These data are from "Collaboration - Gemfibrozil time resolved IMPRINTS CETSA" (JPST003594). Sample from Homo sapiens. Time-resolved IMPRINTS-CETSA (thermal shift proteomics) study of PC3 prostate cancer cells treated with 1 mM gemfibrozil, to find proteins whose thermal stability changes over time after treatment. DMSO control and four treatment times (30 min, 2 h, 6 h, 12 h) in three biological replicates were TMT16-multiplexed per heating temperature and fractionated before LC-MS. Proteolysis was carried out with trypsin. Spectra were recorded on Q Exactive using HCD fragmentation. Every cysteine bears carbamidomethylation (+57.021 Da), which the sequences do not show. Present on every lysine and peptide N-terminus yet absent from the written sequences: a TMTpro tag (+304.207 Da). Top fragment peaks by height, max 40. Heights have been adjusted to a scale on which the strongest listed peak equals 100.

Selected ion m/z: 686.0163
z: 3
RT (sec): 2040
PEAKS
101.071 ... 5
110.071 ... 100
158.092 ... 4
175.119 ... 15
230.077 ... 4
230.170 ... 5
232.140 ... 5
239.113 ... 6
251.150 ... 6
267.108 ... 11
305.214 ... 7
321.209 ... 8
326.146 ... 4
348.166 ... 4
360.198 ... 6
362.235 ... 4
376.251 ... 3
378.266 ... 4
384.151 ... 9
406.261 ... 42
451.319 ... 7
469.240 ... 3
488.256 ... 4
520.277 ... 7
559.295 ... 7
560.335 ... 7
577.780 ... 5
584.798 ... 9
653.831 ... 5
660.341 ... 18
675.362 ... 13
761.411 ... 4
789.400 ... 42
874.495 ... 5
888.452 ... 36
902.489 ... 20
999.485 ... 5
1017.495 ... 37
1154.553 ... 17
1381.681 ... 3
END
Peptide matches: {"TPGN[+0.9840]NLHEVETAQGQR": "confident, 98%"}
Modifications: deamidation on N4
Elemental formula: C79[13C]7H139N25[15N]2O31
Theoretical neutral mass: 2055.0306 Da
Intensity explained: 91%
Cleavages seen: 12 of 15
Protein: Probable RNA-binding protein EIF1AD (EIF1AD, Q8N9N8)
Protein positions: 33-48
Protein's organism: Homo sapiens
Measured neutral mass: 2055.027 Da
Ion assignments: 110.071 [immonium H] | 406.261 [b1] | 789.400 [b5] | 1017.495 [y9] | 888.452 [y8] | 902.489 [b6] | 660.341 [y6] | 1154.553 [y10] | 175.119 [y1] | 675.362 [b4] | 267.108 [HE internal] | 384.151 [PGN[+0.9840]N internal] | 584.798 [b8^2] | 520.277 [b7^2] | 305.214 [cleaved tag] | 560.335 [b3] | 559.295 [y5] | 239.113 [HE-CO internal] | 251.150 [LH internal] | 360.198 [y3] | 577.780 [y10^2] | 999.485 [y9-H2O] | 874.495 [a6] | 101.071 [immonium Q] | 378.266 [a1] | 488.256 [y4] | 761.411 [a5] | 158.092 [y1-NH3] | 230.077 [N[+0.9840]N internal] | 1381.681 [y12]